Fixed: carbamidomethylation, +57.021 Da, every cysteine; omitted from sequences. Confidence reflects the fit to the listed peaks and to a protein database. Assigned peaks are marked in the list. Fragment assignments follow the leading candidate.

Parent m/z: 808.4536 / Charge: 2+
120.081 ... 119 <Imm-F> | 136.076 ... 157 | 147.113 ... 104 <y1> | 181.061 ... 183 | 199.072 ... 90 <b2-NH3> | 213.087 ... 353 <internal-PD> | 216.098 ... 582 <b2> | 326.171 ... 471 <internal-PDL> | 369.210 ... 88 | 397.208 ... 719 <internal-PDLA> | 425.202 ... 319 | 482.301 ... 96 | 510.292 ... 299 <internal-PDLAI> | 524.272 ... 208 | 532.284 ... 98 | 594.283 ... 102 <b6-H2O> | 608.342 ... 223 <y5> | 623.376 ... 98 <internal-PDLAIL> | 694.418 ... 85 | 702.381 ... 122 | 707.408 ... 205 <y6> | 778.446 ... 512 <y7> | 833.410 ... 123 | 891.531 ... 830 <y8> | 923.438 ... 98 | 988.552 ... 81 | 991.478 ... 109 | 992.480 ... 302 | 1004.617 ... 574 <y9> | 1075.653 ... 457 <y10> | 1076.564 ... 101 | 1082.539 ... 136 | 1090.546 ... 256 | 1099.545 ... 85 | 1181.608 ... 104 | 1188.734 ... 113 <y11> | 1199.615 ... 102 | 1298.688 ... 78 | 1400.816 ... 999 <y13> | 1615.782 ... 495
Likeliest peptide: SQPDLAILAVNTFVK
Probability correct: 99%
Next best: none in contention
Mods: none
Molecular formula: C74H122N18O22
Precursor mass error: -3.4 ppm
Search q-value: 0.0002
Measured neutral mass: 1614.893 Da
Residues the ladder does not order: S1-Q2, P3-D4, N11-V14

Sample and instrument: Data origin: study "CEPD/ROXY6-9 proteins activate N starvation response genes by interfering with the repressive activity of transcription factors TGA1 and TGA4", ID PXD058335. Organism of origin: Arabidopsis thaliana. Sample details: strain: Col-0; material: root; treatment: biotin 150 µM, 1 h; extract: streptavidin pull-down of biotinylated proteins. The protease here was trypsin. Which instrument? Q Exactive HF. Fragment peaks have been charge-reduced to 1+ wherever their charge could be determined.